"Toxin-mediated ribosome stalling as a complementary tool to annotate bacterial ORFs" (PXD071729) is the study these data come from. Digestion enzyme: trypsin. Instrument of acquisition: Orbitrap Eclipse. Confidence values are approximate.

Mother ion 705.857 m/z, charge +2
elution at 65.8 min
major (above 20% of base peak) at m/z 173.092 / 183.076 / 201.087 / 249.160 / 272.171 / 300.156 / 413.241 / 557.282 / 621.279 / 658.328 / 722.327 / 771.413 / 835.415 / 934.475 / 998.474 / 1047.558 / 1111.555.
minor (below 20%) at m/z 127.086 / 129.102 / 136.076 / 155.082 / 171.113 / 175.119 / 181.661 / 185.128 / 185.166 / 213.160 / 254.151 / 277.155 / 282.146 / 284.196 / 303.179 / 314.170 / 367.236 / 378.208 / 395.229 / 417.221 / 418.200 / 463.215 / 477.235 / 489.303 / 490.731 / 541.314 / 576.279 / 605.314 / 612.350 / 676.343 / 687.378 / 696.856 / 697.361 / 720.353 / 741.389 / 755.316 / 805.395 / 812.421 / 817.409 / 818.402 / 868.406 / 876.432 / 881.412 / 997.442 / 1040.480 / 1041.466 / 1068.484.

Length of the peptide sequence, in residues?
Residues: 12.

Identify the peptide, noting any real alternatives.
- EAVLYLTGM[Oxidation]NQR (secure, 99%)

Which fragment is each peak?
136.076 = immonium Y, 171.113 = int(AV), 173.092 = a2, 175.119 = y1, 183.076 = b2-H2O, 185.166 = int(VL-CO), 201.087 = b2, 213.160 = int(VL), 249.160 = int(LY-CO), 277.155 = int(LY), 282.146 = b3-H2O, 284.196 = int(AVL), 300.156 = b3, 303.179 = y2, 395.229 = b4-H2O, 413.241 = b4, 417.221 = y3, 490.731 = y8-H2O 2+, 557.282 = y5-CH4SO, 621.279 = y5, 658.328 = y6-CH4SO, 696.856 = parent-H2O 2+, 722.327 = y6, 771.413 = y7-CH4SO, 817.409 = y7-H2O, 835.415 = y7, 934.475 = y8-CH4SO, 998.474 = y8, 1047.558 = y9-CH4SO, 1111.555 = y9

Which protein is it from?
Probable soluble pyridine nucleotide transhydrogenase (sthA, P9WHH5), residues 55 to 66.

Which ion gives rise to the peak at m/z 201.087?
Identity of m/z 201.087: b2 - the first 2 residues (EA), charge 1+.